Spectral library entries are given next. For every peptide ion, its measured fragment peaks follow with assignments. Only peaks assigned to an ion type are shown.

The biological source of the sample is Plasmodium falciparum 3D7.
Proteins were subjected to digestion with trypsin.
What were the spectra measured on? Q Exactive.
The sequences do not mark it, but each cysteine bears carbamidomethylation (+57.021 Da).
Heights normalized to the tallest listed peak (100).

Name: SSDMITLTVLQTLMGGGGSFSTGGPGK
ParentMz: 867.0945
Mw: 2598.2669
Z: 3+
> 120.079 5 immonium F
> 129.102 5 y1-H2O
> 147.113 3 y1
> 173.129 3 internal-TV-CO
> 187.145 5 internal-IT-CO
> 197.129 3 internal-IT-H2O
> 201.125 7 internal-TV
> 212.104 6 internal-GGP
> 215.140 10 internal-IT
> 217.138 3 internal-MI-CO
> 230.115 3 internal-QT
> 242.150 5 internal-LQ
> 245.131 3 internal-MI
> 272.089 13 b3-H2O
> 283.176 3 y3-H2O
> 290.098 48 b3
> 301.188 15 y3
> 325.187 9 internal-LQT-H2O
> 343.198 4 internal-LQT
> 358.209 12 y4
> 415.230 17 y5
> 421.139 17 b4
> 506.230 6 a5
> 516.212 4 b5-H2O
> 516.279 18 y6
> 524.241 3 y13-H2O^2
> 534.221 12 b5
> 598.776 3 y14^2
> 603.311 28 y7
> 617.264 12 b6-H2O
> 635.272 8 b6
> 730.349 5 b7-H2O
> 750.376 14 y8
> 837.407 12 y9
> 894.439 13 y10
> 930.466 4 b9-H2O
> 951.451 23 y11
> 1008.483 23 y12
> 1065.495 100 y13
> 1196.536 40 y14
> 1410.659 3 y16
$$$$
Confidence in the match: 0.99

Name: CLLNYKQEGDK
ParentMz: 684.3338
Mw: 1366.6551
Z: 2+
> 129.102 8 y1-H2O
> 130.086 5 y1-NH3
> 133.043 8 a1
> 136.076 1 immonium Y
> 147.113 7 y1
> 228.134 2 internal-LN
> 246.127 100 a2
> 258.108 1 internal-QE
> 262.138 2 y2
> 274.121 46 b2
> 292.165 3 internal-YK
> 319.161 13 y3
> 387.205 22 b3
> 448.203 8 y4
> 491.234 2 y8^2
> 501.245 4 b4
> 547.775 6 y9^2
> 558.252 6 y5-H2O
> 559.240 7 y5-NH3
> 576.263 14 y5
> 664.318 2 b5
> 704.349 12 y6
> 867.426 17 y7
> 964.423 10 y8-NH3
> 981.460 34 y8
> 1076.525 4 y9-H2O
> 1094.542 40 y9
> 1207.633 7 y10
> 1367.653 98 parent
$$$$
Confidence in the match: 0.99

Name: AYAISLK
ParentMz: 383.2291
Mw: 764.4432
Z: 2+
> 129.102 7 y1-H2O
> 130.086 4 y1-NH3
> 136.076 70 immonium Y
> 147.113 11 y1
> 157.134 5 internal-AI-CO
> 173.129 4 internal-IS-CO
> 185.129 6 internal-AI
> 201.124 2 internal-IS
> 207.113 81 a2
> 235.108 21 b2
> 242.187 2 y2-H2O
> 254.150 9 internal-AIS-H2O
> 260.197 13 y2
> 272.161 13 internal-AIS
> 306.145 3 b3
> 329.218 1 y3-H2O
> 347.229 32 y3
> 347.711 1 y6^2
> 385.244 1 internal-AISL
> 460.313 20 y4
> 513.343 1 y5-H2O
> 531.350 100 y5
> 694.413 17 y6
$$$$
Confidence in the match: 0.99